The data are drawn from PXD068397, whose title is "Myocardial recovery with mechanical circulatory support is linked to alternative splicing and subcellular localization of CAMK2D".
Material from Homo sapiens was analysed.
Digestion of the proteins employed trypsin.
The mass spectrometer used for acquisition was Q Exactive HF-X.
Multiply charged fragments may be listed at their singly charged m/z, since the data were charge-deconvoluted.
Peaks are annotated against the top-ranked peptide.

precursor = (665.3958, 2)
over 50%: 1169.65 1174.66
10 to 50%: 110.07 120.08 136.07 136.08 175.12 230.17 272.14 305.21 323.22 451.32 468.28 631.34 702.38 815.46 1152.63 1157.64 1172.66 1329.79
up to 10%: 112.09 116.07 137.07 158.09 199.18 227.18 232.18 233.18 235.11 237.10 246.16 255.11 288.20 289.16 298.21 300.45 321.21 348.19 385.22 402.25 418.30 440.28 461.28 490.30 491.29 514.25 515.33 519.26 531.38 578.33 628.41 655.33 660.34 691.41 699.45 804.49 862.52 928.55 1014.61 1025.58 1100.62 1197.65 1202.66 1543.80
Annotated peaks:
175.12	y1 +R
289.16	y2 +N
402.25	y3 +L
515.33	y4 +L
628.41	y5 +I
699.45	y6 +A
862.52	y7 +Y
468.28	b1 +[+304.2071]-Y
631.34	b2 +Y
702.38	b3 +A
815.46	b4 +I
928.55	b5 +L
158.09	y1-NH3
272.14	y2-NH3
385.22	y3-NH3
440.28	a1
1329.79	precursor
298.21	int. AIL
348.19	int. YAI
461.28	int. YAIL
112.09	R-NH3 immonium
136.08	Y immonium
305.21	cleaved tag
Candidates:
- [+304.2071]-YYAILLNR - 99%
Formula: C57[13C]7H101N13[15N]2O15; Matched intensity: 35%; Organism: Homo sapiens; Observed mass: 1328.777 Da; Specificity: one end was not made by the enzyme